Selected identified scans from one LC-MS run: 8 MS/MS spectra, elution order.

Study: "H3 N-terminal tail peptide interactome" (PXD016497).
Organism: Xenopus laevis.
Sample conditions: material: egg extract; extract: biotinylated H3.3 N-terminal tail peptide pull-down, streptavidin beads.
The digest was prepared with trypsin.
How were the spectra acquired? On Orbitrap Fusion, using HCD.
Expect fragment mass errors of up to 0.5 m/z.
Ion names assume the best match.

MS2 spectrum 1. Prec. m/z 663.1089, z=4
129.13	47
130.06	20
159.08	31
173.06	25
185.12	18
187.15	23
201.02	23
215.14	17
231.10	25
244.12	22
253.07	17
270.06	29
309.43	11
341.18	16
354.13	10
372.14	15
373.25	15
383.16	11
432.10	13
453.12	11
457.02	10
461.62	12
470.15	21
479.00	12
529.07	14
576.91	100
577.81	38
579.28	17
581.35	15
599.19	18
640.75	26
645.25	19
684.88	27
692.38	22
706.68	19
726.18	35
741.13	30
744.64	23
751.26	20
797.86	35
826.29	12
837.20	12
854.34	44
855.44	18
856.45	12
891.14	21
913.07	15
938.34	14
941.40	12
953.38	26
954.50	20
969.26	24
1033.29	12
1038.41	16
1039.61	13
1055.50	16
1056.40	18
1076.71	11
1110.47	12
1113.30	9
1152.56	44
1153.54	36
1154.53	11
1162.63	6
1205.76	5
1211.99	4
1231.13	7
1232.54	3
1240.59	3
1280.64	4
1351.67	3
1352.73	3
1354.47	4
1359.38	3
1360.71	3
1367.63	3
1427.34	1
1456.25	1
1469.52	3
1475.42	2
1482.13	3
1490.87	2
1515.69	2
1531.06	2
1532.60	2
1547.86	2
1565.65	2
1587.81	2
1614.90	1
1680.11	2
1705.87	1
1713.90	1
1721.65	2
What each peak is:
- y3++ +GHR, 185.12
- y9, 1055.50
- y10 +P, 1152.56
- y10++, 576.91
- y11 +K, 1280.64
- y11++, 640.75
- y12 +S, 1367.63
- y19++, 1033.29
- y20++ +S, 1076.71
- y23++ +TLP, 1232.54
- b10, 1056.40
- y7-NH3, 854.34
- y8-NH3, 941.40
- b2-H2O, 270.06
- b3-H2O, 383.16
- b13-H2O, 1351.67
- a3, 373.25
- b15++ or y14++, 797.86
- y9-NH3 or b10-H2O, 1038.41
- imm. W, 159.08
- y7-NH3 iso1, 855.44
- y10 iso1, 1153.54
Proposed peptide: WTLPSGVESVLLSKPPSNIFQGHR - almost certain
Theoretical neutral mass: 2648.4075 Da
Share of listed intensity explained: 35%

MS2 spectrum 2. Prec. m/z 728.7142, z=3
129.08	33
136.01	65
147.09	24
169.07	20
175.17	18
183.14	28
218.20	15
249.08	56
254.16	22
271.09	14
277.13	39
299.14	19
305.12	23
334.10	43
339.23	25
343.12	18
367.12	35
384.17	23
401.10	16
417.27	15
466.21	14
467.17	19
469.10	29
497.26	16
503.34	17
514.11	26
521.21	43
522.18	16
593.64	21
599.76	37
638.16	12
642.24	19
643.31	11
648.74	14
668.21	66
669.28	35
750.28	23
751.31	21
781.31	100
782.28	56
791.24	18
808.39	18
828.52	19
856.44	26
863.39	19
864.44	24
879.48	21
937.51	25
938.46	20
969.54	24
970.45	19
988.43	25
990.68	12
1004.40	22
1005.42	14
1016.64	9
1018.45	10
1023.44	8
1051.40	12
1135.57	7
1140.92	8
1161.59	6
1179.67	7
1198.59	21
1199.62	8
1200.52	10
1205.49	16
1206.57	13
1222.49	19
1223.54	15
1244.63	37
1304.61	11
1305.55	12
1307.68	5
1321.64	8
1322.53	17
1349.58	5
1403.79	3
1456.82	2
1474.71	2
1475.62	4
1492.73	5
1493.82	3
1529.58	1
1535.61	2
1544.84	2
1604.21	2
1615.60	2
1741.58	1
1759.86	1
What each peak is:
- y1 +K, 147.09
- y2 +A, 218.20
- y3 +S, 305.12
- y5 +SE, 521.21
- y6 +F, 668.21
- y7 +L, 781.31
- y9 +GV, 937.51
- y10 +N, 1051.40
- y12 +GN, 1222.49
- y13 +V, 1321.64
- b2 +IY, 277.13
- b3 +G, 334.10
- b4 +Y, 497.26
- b7 +PVG, 750.28
- b8 +I, 863.39
- b13, 1304.61
- b14 +V, 1403.79
- y1-H2O, 129.08
- y12-NH3, 1205.49
- a2, 249.08
- imm. Y, 136.01
- y5 iso1, 522.18
- y6 iso1, 669.28
- y7 iso1, 782.28
- y12-NH3 iso1, 1206.57
- y12 iso1, 1223.54
Proposed peptide: IYGYPVGIVGNNGVLFSESAK - almost certain
Theoretical neutral mass: 2183.1263 Da
Share of listed intensity explained: 46%
Protein: Methylcrotonoyl-CoA carboxylase beta chain, mitochondrial (mccc2.S, A2VD97)

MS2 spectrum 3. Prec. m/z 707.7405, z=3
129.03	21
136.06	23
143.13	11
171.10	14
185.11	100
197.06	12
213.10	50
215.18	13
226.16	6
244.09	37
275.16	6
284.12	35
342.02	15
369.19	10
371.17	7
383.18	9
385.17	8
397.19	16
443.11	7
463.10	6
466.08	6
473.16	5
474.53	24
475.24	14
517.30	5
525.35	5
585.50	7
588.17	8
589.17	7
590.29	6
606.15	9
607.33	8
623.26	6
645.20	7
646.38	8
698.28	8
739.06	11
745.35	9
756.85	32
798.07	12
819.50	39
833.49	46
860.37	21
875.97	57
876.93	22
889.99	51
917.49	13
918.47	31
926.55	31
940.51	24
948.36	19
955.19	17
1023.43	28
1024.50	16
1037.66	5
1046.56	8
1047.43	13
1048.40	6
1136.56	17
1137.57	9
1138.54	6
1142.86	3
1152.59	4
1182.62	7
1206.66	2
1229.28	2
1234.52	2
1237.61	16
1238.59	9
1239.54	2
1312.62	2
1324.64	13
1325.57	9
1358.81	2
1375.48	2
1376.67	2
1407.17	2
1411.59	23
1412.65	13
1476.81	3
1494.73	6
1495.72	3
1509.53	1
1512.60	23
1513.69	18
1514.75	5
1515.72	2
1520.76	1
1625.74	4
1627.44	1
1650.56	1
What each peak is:
- y2 +KK, 275.16
- y4 +EL, 517.30
- y5 +E, 646.38
- y6 +V, 745.35
- y7 +D, 860.37
- y8 +Y, 1023.43
- y9 +L, 1136.56
- y10 +T, 1237.61
- y11 +S, 1324.64
- y12 +S, 1411.59
- y13 +T, 1512.60
- y13++, 756.85
- y14 +I, 1625.74
- y17++ +LGL, 955.19
- b2 +VI, 213.10
- b4 +LG, 383.18
- b13, 1376.67
- y1-H2O, 129.03
- y3-NH3, 371.17
- y13-H2O, 1494.73
- a2, 185.11
- imm. Y, 136.06
- y8 iso1, 1024.50
- y9 iso1, 1137.57
- y10 iso1, 1238.59
- y11 iso1, 1325.57
- y12 iso1, 1412.65
- y13-H2O iso1, 1495.72
- y13 iso1, 1513.69
Proposed peptide: VILGLITSSTLYDVEELKK - almost certain
Theoretical neutral mass: 2120.1980 Da
Share of listed intensity explained: 41%
Protein: Annexin (anxa4.L, Q90X16)

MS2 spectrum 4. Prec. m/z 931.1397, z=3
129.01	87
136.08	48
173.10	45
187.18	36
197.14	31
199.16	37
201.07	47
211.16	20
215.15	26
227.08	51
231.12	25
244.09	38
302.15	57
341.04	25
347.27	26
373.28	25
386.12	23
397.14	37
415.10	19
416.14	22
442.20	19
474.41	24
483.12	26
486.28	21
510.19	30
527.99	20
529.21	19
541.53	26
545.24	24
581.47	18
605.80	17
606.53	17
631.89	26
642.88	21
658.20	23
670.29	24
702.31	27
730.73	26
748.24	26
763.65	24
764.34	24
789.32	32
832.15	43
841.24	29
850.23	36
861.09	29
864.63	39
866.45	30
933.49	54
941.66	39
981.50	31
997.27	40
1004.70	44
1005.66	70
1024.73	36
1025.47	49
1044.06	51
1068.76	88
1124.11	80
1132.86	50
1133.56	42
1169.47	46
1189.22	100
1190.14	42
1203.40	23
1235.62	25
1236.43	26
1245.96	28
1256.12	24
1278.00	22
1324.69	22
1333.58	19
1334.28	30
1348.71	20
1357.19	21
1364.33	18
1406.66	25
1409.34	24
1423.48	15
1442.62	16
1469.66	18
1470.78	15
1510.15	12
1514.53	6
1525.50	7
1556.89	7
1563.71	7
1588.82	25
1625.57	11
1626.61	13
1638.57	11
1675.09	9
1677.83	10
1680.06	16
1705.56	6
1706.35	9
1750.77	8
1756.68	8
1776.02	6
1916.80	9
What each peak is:
- y3 +SLK, 347.27
- y7, 933.49
- y10 +TNS, 1235.62
- y13 +SLK, 1563.71
- y14 +N, 1677.83
- y17++ +EEL, 1025.47
- y18++ +S, 1068.76
- y19++ +Q, 1132.86
- y20++ +L, 1189.22
- y21++ +L, 1245.96
- y22+++ +T, 864.63
- b2 +AE, 201.07
- b3 +T, 302.15
- b4 +L, 415.10
- b12++, 658.20
- b14 +LK, 1556.89
- y1-H2O, 129.01
- b4-H2O, 397.14
- a2, 173.10
- imm. Y, 136.08
Proposed peptide: AETLLQSEELNSLKTNSYFEFSLK - almost certain
Theoretical neutral mass: 2790.3964 Da
Share of listed intensity explained: 29%
Protein: Nuclear pore complex protein Nup133 (XELAEV_18018579mg, A0A974DD84)

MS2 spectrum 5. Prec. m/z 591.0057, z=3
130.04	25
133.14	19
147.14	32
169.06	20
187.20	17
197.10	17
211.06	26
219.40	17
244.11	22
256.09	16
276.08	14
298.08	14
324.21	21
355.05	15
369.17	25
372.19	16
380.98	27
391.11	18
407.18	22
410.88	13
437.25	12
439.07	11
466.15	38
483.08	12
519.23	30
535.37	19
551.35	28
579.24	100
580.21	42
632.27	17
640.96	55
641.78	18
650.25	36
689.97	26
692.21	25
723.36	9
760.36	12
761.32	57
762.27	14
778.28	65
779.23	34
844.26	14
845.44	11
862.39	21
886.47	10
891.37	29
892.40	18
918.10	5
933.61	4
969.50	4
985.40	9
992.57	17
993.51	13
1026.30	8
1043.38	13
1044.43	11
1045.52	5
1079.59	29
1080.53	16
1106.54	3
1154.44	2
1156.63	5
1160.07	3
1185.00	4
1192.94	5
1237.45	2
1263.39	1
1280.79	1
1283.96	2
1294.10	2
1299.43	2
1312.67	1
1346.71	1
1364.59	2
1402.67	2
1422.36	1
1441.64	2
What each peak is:
- y1 +K, 147.14
- y3 +FI, 407.18
- y4 +Q, 535.37
- y5 +D, 650.25
- y6 +Q, 778.28
- y7 +I, 891.37
- y8 +T, 992.57
- y9 +S, 1079.59
- y12 +PII, 1402.67
- b2 +LP, 211.06
- b4 +AS, 369.17
- b5 +P, 466.15
- b6 +I, 579.24
- b7 +I, 692.21
- b13, 1364.59
- y1-NH3, 130.04
- y5-H2O, 632.27
- y6-H2O, 760.36
- b9-H2O, 862.39
- y6-NH3 or b8-H2O, 761.32
- b6 iso1, 580.21
- y6 iso1, 779.23
- y7 iso1, 892.40
- y9 iso1, 1080.53
Proposed peptide: LPASPIISTIQDQFIK - almost certain
Theoretical neutral mass: 1769.9927 Da
Share of listed intensity explained: 53%
Protein: TRPM8 channel-associated factor homolog (LOC108711268, A0A1L8GZZ1)

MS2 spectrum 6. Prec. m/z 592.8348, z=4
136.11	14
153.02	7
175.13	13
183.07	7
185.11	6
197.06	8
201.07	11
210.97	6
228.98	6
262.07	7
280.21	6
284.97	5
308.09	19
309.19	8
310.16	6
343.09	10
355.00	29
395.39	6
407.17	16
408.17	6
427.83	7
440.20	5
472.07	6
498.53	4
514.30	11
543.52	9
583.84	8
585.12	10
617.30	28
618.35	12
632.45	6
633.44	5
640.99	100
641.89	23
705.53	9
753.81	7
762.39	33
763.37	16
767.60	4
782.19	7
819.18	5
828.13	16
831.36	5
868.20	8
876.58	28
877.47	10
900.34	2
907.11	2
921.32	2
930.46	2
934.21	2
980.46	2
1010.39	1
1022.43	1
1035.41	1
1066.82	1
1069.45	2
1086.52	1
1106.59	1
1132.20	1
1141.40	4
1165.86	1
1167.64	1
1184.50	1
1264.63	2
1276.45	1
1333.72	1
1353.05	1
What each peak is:
- y5, 617.30
- b3 +IQT, 343.09
- b4 +E, 472.07
- b5 +I, 585.12
- b11++, 640.99
- b12++ +K, 705.53
- b13++ +I, 762.39
- b15++ +KT, 876.58
- y9-H2O, 1069.45
- b11-NH3, 1264.63
- b11-H2O++, 632.45
- b10-H2O++ or y10-H2O++, 583.84
- y5 iso1, 618.35
Proposed peptide: IQTEIQTEIQPKIKTEMLPK - highly likely
Theoretical neutral mass: 2367.3083 Da
Share of listed intensity explained: 41%
Protein: Ig-like domain-containing protein (XELAEV_18040491mg, A0A974H9E3)

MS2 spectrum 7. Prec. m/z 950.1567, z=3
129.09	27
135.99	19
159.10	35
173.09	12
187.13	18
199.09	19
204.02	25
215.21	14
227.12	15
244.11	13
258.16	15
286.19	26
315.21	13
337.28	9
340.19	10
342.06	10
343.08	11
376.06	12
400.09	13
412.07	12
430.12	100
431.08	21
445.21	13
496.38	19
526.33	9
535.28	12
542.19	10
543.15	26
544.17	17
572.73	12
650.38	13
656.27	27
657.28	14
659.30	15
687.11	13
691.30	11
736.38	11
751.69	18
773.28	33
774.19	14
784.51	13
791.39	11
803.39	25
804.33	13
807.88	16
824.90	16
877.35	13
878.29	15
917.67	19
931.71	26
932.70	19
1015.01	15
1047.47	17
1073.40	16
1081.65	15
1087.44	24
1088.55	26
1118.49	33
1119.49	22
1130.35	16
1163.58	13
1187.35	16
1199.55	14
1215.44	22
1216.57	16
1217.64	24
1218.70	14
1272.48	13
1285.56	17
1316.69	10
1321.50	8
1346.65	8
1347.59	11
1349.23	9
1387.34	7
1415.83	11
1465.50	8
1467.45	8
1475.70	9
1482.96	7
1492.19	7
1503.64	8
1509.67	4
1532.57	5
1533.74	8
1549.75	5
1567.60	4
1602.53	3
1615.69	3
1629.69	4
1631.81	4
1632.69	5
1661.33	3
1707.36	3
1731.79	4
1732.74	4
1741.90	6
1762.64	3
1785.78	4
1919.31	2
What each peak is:
- y2 +GK, 204.02
- y4 +PE, 430.12
- y5 +L, 543.15
- y6 +L, 656.27
- y7 +F, 803.39
- y10 +TLT, 1118.49
- y11 +V, 1217.64
- y13 +EE, 1475.70
- y14 +G, 1532.57
- b2 +RE, 286.19
- b5 +PLY, 659.30
- b6 +N, 773.28
- b8 +WQ, 1087.44
- b9 +Q, 1215.44
- b12++ +TGE, 751.69
- b13 +E, 1631.81
- y4-H2O, 412.07
- y11-H2O, 1199.55
- y15-H2O, 1615.69
- a1 or y1-H2O, 129.09
- y12 or y23++, 1346.65
- imm. Y, 135.99
- imm. W, 159.10
- y4 iso1, 431.08
- y6 iso1, 657.28
- b6 iso1, 774.19
- y7 iso1, 804.33
- y10 iso1, 1119.49
- b9 iso1, 1216.57
- y11 iso1, 1218.70
- b13 iso1, 1632.69
Proposed peptide: REPLYNWQQTGEEVTLTFLLPEGK - almost certain
Theoretical neutral mass: 2847.4443 Da
Share of listed intensity explained: 45%
Protein: NudC domain-containing protein 1 (nudcd1, Q7T0S2)

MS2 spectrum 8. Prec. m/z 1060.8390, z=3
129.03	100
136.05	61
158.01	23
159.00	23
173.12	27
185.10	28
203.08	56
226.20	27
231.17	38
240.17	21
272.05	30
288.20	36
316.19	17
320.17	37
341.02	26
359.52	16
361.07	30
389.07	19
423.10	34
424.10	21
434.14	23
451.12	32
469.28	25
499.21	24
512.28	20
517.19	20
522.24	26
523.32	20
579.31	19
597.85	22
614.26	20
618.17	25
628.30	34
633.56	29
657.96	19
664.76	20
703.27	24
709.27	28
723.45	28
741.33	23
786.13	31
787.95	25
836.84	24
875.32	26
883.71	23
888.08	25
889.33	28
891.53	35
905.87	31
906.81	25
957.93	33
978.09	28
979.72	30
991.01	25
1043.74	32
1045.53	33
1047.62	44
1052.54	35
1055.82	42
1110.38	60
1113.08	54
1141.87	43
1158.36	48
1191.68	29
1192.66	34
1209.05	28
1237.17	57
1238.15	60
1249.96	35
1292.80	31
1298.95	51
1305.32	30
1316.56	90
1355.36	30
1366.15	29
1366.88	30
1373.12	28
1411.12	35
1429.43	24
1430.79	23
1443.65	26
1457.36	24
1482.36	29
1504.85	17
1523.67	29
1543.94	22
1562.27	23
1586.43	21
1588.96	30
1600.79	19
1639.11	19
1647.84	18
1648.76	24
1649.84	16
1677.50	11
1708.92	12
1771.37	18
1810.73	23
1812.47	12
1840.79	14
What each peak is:
- y2 +PR, 272.05
- y4 +LN, 499.21
- y5 +E, 628.30
- y6 +L, 741.33
- y11, 1316.56
- y14 +SED, 1647.84
- y15 +Y, 1810.73
- y15++, 905.87
- y17++ +YL, 1043.74
- y19++ +VE, 1158.36
- y20++ +T, 1209.05
- y21++ +G, 1237.17
- y24++ +VSA, 1366.15
- b2 +MV, 231.17
- b3 +G, 288.20
- b4 +Y, 451.12
- b16++, 875.32
- y1-NH3, 158.01
- y6-H2O, 723.45
- a2, 203.08
- a5, 522.24
- imm. Y, 136.05
Proposed peptide: MVGYVSAGTVEYLYSEDGSFHFLELNPR - almost certain
Theoretical neutral mass: 3179.4910 Da
Share of listed intensity explained: 27%
Protein: acetyl-CoA carboxylase (LOC108715603, A0A1L8HZX3)